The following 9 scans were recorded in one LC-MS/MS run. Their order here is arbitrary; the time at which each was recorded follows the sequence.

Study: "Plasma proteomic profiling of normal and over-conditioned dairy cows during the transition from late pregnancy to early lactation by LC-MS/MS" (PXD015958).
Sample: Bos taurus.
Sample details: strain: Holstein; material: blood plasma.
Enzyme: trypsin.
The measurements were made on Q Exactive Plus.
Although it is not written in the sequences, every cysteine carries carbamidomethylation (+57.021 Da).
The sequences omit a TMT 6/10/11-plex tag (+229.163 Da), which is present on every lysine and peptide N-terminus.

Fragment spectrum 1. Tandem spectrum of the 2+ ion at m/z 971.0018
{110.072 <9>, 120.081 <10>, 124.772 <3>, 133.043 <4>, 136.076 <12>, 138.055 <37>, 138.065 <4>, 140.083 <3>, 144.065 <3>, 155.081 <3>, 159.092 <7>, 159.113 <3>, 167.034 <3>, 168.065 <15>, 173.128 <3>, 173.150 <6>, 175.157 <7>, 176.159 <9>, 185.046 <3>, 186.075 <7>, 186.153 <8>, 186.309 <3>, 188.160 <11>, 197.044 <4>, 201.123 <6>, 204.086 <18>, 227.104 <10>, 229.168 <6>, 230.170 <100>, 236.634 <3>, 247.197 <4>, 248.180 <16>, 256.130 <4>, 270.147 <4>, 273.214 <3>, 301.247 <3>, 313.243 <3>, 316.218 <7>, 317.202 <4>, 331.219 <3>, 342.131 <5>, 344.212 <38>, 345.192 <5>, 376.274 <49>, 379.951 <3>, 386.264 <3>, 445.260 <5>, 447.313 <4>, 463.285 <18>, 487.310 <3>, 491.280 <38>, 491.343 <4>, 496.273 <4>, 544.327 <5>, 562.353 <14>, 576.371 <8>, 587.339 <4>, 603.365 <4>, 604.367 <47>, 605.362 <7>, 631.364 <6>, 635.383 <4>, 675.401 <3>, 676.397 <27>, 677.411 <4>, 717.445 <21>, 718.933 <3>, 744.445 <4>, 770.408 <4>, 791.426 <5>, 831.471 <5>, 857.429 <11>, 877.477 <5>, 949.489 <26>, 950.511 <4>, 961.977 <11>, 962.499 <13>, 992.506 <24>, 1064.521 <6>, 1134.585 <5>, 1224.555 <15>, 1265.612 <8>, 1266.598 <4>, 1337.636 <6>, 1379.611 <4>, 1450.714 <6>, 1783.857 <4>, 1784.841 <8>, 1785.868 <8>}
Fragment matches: 120.081 is imm. F, 133.043 is imm. C(cam), 159.092 is imm. W, 230.170 is whole tag, 316.218 is a1, 344.212 is b1, 376.274 is y1, 463.285 is a2, 491.280 is b2, 562.353 is y2, 576.371 is a3, 587.339 is b3-NH3, 604.367 is b3, 676.397 is y3, 717.445 is b4, 791.426 is y4, 877.477 is b5, 949.489 is y6, 992.506 is b6, 1064.521 is y7, 1224.555 is y8, 1265.612 is b9, 1337.636 is y9, 1450.714 is y10
Sequence: NFLICDGTDNWK
Conf.: 99%
Retention time: 84.9 min

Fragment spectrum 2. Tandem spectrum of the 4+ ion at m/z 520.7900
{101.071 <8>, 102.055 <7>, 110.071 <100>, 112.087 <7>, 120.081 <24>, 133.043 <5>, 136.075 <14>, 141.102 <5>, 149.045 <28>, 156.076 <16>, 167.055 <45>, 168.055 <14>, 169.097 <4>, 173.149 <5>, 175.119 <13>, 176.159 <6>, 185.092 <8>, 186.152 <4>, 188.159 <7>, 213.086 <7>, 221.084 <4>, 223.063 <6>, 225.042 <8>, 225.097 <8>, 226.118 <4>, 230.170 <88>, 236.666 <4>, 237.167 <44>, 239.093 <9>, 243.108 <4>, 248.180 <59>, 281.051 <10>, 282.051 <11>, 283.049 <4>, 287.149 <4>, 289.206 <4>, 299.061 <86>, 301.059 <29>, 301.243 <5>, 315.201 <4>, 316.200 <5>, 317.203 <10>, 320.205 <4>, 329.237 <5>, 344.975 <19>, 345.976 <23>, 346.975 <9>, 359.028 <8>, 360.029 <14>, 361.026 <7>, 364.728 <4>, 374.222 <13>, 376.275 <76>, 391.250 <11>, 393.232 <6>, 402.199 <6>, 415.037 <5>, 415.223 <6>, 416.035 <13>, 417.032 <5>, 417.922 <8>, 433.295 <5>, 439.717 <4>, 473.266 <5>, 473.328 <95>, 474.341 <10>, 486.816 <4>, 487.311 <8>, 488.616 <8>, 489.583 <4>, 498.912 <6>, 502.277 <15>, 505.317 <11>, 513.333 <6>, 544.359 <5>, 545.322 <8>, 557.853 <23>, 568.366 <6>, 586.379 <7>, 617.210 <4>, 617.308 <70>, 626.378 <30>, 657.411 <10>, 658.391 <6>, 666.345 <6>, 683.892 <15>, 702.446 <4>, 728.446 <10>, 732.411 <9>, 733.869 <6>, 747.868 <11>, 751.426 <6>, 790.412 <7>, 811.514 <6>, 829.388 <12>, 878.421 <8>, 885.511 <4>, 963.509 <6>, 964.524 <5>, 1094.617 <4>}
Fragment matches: 101.071 is imm. Q, 110.071 is imm. H, 112.087 is imm. R-NH3, 120.081 is imm. F, 226.118 is int. PAG, 230.170 is whole tag, 237.167 is y2^2, 289.206 is a1, 317.203 is b1, 374.222 is b2, 376.275 is y1, 417.922 is y9^3, 473.328 is y2, 488.616 is y11^3, 498.912 is b12^3, 502.277 is b3, 557.853 is y8^2, 617.308 is b4, 626.378 is y9^2, 683.892 is y10^2, 732.411 is y11^2, 747.868 is b12^2, 811.514 is y6, 829.388 is b6
Sequence: SGQDPDHFRPAGLPK
Conf.: 99%
Retention time: 53.5 min

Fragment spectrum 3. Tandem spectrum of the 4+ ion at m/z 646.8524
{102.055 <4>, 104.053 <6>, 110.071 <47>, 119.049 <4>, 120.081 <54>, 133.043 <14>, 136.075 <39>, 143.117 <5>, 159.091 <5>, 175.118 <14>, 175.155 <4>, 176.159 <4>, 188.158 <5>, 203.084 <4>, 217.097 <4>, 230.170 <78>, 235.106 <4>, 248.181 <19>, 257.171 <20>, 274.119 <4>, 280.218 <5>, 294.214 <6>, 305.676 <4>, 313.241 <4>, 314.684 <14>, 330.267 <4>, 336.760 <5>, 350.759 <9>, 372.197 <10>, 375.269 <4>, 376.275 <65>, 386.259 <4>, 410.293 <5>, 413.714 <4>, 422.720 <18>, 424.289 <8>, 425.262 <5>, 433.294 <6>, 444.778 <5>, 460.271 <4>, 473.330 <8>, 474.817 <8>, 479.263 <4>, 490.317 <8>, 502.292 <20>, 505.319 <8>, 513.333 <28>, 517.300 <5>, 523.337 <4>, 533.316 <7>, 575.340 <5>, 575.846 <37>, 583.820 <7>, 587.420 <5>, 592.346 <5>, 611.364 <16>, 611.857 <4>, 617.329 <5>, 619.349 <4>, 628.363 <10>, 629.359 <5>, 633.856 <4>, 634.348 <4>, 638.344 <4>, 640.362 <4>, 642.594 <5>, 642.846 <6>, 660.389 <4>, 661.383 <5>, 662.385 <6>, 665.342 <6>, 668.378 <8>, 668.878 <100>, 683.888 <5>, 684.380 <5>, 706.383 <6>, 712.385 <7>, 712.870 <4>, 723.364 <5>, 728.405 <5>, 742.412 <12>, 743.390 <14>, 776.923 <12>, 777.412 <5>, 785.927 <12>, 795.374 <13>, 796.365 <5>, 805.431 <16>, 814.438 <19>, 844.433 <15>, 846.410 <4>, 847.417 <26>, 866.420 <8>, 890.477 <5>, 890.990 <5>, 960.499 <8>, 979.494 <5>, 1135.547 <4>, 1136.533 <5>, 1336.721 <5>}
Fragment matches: 110.071 is imm. H, 120.081 is imm. F, 217.097 is int. FS-H2O, 230.170 is whole tag, 235.106 is int. FS, 257.171 is y2^2, 294.214 is b1^2, 305.676 is y3-H2O^2, 314.684 is y3^2, 350.759 is b2^2, 372.197 is y4^2, 376.275 is y1, 413.714 is y5-H2O^2, 422.720 is y5^2, 424.289 is b3^2, 474.817 is b4^2, 479.263 is y6^2, 513.333 is y2, 575.846 is b6^2, 611.364 is b7^2, 628.363 is y3, 642.594 is precursor-NH3^4, 642.846 is precursor-NH3^4 isotope, 668.878 is b8^2, 742.412 is b9^2, 743.390 is y4, 776.923 is b10-H2O^2, 777.412 is b10-NH3^2, 785.927 is b10^2, 805.431 is b11-H2O^2, 814.438 is b11^2, 844.433 is y5
Sequence: KIFTSDADFSGITDDHK
Conf.: 99%
Retention time: 70.9 min

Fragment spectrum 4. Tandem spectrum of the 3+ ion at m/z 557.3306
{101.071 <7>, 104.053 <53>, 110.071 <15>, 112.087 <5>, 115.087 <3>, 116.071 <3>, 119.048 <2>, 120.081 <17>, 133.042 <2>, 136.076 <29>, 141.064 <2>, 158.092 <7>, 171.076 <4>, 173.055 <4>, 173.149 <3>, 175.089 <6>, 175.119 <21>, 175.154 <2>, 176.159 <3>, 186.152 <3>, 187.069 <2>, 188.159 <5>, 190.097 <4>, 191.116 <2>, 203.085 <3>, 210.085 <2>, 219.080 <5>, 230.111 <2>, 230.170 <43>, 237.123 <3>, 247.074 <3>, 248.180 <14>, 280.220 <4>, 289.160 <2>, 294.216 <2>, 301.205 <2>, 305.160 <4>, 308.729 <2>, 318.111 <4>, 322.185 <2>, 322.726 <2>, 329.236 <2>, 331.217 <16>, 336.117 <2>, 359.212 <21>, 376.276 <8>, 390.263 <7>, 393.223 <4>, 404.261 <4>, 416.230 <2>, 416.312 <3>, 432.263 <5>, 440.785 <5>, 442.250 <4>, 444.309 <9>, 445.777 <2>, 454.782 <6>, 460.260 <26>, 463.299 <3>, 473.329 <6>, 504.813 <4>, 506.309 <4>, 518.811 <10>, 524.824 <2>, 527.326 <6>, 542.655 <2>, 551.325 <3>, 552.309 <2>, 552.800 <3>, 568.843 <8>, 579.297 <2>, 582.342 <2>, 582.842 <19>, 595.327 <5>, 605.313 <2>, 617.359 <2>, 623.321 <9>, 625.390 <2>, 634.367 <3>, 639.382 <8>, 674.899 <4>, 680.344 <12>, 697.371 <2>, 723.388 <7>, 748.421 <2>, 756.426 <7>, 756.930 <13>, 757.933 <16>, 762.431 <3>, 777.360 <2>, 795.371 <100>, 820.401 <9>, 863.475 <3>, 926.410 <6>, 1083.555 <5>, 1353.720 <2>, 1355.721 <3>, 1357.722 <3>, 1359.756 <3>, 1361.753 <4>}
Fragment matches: 101.071 is imm. Q, 112.087 is imm. R-NH3, 120.081 is imm. F, 136.076 is imm. Y, 158.092 is y1-NH3, 175.119 is y1, 230.170 is whole tag, 294.216 is b1^2, 305.160 is y2-NH3, 322.185 is y2, 322.726 is b2^2, 393.223 is y3, 404.261 is b3^2, 445.777 is b4-H2O^2, 454.782 is b4^2, 506.309 is y4, 518.811 is b5^2, 551.325 is precursor-H2O^3, 582.842 is b6^2, 634.367 is y5, 639.382 is b7^2, 674.899 is b8^2, 762.431 is y6, 863.475 is y7, 1083.555 is y9
Sequence: KGYTQQLAFR
Conf.: 99%
Retention time: 56.5 min

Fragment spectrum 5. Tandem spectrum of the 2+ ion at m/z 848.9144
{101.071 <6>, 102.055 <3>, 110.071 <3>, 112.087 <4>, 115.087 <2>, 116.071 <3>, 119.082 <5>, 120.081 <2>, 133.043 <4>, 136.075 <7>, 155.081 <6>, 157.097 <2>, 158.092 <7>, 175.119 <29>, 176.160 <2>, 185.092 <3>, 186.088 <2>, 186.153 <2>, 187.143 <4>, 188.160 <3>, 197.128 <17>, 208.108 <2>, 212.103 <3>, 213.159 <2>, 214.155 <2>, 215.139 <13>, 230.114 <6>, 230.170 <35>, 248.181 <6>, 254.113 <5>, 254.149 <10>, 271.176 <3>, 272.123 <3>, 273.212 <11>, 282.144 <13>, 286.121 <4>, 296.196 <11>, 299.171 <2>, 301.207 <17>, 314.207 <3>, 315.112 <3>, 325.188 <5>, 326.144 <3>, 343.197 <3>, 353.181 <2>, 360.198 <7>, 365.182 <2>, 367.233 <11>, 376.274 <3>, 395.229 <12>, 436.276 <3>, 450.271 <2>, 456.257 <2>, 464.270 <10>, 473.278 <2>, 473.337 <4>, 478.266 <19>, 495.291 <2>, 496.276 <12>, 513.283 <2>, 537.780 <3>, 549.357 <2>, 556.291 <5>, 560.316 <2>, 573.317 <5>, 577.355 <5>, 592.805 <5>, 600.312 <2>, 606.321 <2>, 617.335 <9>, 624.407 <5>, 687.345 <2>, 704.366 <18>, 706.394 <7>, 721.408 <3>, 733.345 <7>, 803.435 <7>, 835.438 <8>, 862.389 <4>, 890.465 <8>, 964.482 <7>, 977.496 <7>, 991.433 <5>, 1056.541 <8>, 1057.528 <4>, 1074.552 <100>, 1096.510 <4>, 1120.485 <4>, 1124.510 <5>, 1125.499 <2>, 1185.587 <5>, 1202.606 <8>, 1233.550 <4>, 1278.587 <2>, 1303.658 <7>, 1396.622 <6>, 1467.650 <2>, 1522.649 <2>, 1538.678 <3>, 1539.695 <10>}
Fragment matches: 102.055 is imm. E, 112.087 is imm. R-NH3, 133.043 is imm. C(cam), 136.075 is imm. Y, 158.092 is y1-NH3, 175.119 is y1, 230.170 is whole tag, 271.176 is y2-NH3, 273.212 is a1, 286.121 is int. PGM, 301.207 is b1, 315.112 is int. CPG, 436.276 is a2, 464.270 is b2, 549.357 is a3, 556.291 is y5-NH3, 573.317 is y5, 577.355 is b3, 706.394 is b4, 733.345 is y6, 835.438 is b5, 862.389 is y7, 964.482 is b6, 991.433 is y8, 1096.510 is a7, 1124.510 is b7, 1233.550 is y10, 1278.587 is b9, 1396.622 is y11
Sequence: AYLEEECPGMLR
Conf.: 99%
Retention time: 70.4 min

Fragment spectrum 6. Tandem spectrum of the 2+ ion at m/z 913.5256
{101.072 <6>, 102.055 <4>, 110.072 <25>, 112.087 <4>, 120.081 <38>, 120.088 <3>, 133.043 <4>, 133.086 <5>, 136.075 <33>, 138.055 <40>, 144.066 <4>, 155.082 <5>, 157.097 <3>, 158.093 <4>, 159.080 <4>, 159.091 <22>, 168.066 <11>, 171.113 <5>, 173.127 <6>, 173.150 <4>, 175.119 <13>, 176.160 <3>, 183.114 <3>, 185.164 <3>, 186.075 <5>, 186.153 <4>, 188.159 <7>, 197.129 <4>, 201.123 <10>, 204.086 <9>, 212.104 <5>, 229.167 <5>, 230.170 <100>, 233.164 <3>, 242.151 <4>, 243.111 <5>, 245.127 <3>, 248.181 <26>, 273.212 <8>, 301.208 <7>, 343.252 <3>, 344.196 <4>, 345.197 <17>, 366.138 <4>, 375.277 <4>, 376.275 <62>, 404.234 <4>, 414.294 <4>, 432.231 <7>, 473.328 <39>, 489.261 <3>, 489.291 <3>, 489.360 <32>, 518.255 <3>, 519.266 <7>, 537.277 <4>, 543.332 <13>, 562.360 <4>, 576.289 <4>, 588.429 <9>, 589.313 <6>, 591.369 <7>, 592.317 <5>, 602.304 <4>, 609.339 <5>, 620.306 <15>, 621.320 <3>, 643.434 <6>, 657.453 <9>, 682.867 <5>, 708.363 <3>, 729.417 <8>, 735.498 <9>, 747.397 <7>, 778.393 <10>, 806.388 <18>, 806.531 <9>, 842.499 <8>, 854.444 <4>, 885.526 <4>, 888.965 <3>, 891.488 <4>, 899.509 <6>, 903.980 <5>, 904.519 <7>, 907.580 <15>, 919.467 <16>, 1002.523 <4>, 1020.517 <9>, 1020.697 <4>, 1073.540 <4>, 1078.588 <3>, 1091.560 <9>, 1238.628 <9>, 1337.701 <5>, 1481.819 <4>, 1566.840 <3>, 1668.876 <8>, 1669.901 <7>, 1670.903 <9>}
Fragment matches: 120.081 is imm. F, 159.091 is imm. W, 230.170 is whole tag, 345.197 is b1, 376.275 is y1, 404.234 is a2, 432.231 is b2, 489.360 is y2, 519.266 is b3, 588.429 is y3, 592.317 is a4, 602.304 is b4-H2O, 620.306 is b4, 735.498 is y4, 778.393 is a5, 806.388 is b5, 806.531 is y5, 904.519 is precursor-H2O^2, 907.580 is y6, 919.467 is b6, 1002.523 is b7-H2O, 1020.517 is b7, 1073.540 is b8-H2O, 1091.560 is b8, 1238.628 is b9, 1337.701 is b10
Sequence: DSSTWLTAFVLK
Conf.: 99%
Retention time: 103.6 min

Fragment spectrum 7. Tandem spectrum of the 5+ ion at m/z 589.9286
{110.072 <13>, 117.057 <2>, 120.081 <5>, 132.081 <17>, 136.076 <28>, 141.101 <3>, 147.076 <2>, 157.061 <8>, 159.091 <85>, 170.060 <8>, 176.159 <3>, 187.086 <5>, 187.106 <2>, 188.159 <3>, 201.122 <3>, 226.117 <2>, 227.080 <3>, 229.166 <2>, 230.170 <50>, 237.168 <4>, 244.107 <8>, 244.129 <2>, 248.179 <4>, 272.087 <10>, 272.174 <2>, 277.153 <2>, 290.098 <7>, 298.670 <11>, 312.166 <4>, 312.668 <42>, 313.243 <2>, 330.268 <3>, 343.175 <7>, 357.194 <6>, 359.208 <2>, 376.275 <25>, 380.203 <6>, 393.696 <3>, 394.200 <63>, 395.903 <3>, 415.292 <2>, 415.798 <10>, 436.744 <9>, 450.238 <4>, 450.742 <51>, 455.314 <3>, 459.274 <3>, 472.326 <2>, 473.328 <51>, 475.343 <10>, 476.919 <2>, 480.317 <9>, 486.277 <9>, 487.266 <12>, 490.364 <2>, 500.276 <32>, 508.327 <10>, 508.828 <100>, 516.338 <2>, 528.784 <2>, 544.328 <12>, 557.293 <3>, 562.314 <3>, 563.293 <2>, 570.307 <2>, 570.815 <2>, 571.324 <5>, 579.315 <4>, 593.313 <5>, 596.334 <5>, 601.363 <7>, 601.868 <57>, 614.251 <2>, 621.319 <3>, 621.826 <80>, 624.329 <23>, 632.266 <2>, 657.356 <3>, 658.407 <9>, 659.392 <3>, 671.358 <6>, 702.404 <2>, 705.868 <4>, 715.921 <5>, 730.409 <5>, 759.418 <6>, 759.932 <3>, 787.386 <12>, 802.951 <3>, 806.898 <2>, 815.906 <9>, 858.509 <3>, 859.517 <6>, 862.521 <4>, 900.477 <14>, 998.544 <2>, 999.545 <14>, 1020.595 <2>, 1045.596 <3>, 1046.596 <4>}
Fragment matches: 110.072 is imm. H, 136.076 is imm. Y, 159.091 is imm. W, 187.106 is int. VS, 226.117 is int. GVS-H2O, 230.170 is whole tag, 237.168 is y2^2, 244.107 is int. WG, 244.129 is int. GVS, 272.087 is int. SSD-H2O, 277.153 is int. YL, 290.098 is int. SSD, 312.668 is b4^2, 343.175 is int. VWG, 357.194 is int. LWG, 376.275 is y1, 394.200 is b5^2, 415.798 is y3^2, 450.742 is b6^2, 455.314 is y2-H2O, 459.274 is a3, 473.328 is y2, 480.317 is y4^2, 487.266 is b3, 500.276 is b7^2, 508.828 is y5^2, 544.328 is int. GEK, 593.313 is b8^2, 596.334 is a4, 601.868 is y6^2, 621.826 is b9^2, 624.329 is b4, 658.407 is y7^2, 671.358 is b10^2, 705.868 is b11-H2O^2, 715.921 is y8^2, 730.409 is int. WGEK, 787.386 is b5, 802.951 is y10^2, 806.898 is b13-H2O^2, 815.906 is b13^2, 900.477 is b6, 999.545 is b7
Sequence: EGAHYLVWGVSSDLWGEKPK
Conf.: 99%
Retention time: 84.0 min

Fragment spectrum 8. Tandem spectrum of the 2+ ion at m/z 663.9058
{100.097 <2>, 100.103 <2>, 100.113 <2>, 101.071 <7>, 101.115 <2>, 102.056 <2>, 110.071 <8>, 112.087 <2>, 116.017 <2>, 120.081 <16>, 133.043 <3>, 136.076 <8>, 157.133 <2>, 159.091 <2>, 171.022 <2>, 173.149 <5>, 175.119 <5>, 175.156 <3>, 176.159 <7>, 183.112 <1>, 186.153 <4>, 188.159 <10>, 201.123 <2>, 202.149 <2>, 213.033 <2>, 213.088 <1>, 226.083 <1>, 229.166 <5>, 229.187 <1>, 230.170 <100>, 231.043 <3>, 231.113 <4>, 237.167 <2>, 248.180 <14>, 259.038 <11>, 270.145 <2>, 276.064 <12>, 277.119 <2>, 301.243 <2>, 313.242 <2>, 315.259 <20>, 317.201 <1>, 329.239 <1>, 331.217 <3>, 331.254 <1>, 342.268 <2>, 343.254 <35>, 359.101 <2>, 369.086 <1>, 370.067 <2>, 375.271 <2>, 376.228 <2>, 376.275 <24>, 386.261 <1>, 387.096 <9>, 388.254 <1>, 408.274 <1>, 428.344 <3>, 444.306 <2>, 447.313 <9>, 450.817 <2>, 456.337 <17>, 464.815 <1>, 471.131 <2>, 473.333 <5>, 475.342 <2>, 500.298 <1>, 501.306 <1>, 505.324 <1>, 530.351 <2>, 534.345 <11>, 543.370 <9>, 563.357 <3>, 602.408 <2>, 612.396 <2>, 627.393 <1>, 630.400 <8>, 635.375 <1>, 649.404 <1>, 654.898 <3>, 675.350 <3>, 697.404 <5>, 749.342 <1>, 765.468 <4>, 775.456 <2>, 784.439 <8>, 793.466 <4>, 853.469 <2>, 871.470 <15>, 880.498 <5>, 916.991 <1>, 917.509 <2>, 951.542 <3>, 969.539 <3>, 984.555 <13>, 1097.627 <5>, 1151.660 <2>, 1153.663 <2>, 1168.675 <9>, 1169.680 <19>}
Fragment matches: 136.076 is imm. Y, 230.170 is whole tag, 315.259 is a1, 343.254 is b1, 376.275 is y1, 428.344 is a2, 447.313 is y2, 456.337 is b2, 534.345 is y3, 543.370 is b3, 602.408 is a4, 612.396 is b4-H2O, 630.400 is b4, 654.898 is precursor-H2O^2, 697.404 is y4, 765.468 is a5, 775.456 is b5-H2O, 784.439 is y5, 793.466 is b5, 853.469 is y6-H2O, 871.470 is y6, 880.498 is b6, 951.542 is b7, 984.555 is y7
Sequence: LLSSYSAK
Conf.: 99%
Retention time: 66.1 min

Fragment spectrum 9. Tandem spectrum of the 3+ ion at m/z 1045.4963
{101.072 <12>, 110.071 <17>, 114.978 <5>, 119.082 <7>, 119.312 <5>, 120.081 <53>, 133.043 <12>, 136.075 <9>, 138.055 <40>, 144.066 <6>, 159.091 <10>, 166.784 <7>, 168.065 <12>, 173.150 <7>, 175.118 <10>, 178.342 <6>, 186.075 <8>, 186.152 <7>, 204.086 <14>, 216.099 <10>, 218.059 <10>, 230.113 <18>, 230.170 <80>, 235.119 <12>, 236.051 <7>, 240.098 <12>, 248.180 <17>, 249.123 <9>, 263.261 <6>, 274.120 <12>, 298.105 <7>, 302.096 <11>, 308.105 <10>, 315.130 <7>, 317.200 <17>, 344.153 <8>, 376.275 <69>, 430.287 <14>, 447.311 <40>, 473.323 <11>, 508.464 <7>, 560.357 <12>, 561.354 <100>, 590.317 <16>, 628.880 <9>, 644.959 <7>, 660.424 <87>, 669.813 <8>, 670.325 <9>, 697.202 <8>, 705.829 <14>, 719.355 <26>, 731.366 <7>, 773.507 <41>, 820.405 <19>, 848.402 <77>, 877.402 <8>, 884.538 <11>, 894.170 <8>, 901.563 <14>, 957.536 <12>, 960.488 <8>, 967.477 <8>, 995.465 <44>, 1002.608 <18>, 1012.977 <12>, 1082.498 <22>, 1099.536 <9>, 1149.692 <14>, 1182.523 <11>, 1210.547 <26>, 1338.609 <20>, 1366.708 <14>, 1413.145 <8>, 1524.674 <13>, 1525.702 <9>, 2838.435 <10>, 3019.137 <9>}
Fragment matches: 101.072 is imm. Q, 120.081 is imm. F, 133.043 is imm. C(cam), 216.099 is int. SQ, 218.059 is int. GC, 230.113 is int. TQ, 230.170 is whole tag, 249.123 is int. FT, 274.120 is int. IC, 302.096 is int. ADD, 308.105 is int. CF, 315.130 is int. QAD, 317.200 is b1, 344.153 is int. SQQ, 376.275 is y1, 430.287 is b2, 447.311 is y2, 561.354 is y3, 590.317 is b3, 660.424 is y4, 719.355 is b4, 773.507 is y5, 820.405 is a5, 848.402 is b5, 884.538 is y6-NH3, 901.563 is y6, 967.477 is a6, 995.465 is b6, 1002.608 is y7, 1082.498 is b7, 1149.692 is y8, 1210.547 is b8, 1338.609 is b9, 1366.708 is y10, 1524.674 is b11
Sequence: SICEEFSQQADDEGCFTQLVNAK
Conf.: 99%
Retention time: 88.7 min